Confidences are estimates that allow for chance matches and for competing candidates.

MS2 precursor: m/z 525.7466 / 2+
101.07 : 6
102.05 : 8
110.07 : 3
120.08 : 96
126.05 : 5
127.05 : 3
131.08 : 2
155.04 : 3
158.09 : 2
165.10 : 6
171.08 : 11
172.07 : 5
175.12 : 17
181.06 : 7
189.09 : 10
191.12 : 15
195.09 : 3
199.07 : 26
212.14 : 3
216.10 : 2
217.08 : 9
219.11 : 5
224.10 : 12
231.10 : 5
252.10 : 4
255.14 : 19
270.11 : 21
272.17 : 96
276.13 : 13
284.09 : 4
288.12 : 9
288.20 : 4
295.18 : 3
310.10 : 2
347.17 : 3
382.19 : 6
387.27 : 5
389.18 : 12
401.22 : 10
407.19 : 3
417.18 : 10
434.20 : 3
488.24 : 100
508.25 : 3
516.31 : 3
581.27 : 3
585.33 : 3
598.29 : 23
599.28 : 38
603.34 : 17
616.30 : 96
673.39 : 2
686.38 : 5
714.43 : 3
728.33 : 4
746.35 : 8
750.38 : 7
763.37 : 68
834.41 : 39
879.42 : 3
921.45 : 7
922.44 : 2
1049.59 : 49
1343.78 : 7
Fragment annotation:
ion	m/z
y1 +R	175.12
y2 +P	272.17
y3 +E	401.22
y4 +S	488.24
y5 +Q	616.30
y6 +F	763.37
y6++	382.19
y7 +A	834.41
y8 +S	921.45
b2 +ES	217.08
b3 +A	288.12
y1-NH3	158.09
y2-NH3	255.14
y5-H2O	598.29
y5-NH3	599.28
y6-NH3	746.35
b2-H2O	199.07
b3-H2O	270.11
b4-H2O	417.18
a1	102.05
a2	189.09
int(AF-CO)	191.12
int(QS)	216.10
int(AF)	219.11
int(FQ)	276.13
int(SAFQ)	434.20
immonium Q	101.07
immonium F	120.08
Call: ESAFQSEPR
ID confidence: 0.99
Modifications: none
Calculated mass: 1049.4778 Da
Share of listed intensity explained: 78%
Backbone bonds with an ion: 8 of 8
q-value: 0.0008
Neutral mass: 1049.479 Da
Order not fixed by the main ion series: none

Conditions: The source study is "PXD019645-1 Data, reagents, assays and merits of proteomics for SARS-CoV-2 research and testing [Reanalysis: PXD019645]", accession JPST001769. The digest was prepared with trypsin. These spectra were measured on Orbitrap Fusion Lumos.